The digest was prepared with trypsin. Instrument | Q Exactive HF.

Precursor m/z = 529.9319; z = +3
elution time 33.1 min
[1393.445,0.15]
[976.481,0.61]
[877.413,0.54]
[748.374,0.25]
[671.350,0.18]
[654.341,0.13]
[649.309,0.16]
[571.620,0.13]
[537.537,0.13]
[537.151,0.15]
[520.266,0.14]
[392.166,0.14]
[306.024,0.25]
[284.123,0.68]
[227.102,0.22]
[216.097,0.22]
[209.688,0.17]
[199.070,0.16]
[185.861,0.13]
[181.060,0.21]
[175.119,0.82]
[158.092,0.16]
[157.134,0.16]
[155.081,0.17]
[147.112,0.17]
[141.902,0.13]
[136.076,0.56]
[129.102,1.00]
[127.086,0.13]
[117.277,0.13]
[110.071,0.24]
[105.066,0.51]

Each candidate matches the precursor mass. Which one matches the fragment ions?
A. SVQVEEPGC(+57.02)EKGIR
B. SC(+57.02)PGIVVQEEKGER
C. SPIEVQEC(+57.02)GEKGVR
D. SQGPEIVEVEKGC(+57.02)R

D = SQGPEIVEVEKGC(+57.02)R. How many b and y ions match? 1 for A, 1 for B, 2 for C and 8 for D.

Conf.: confident, 99%
Annotation:
y1-NH3 158.092
y1 175.119
b2-NH3 199.070
b2 216.097
internal-GPE 284.123
y3 392.166
y4 520.266
y5 649.309
y6 748.374
y7 877.413
y8 976.481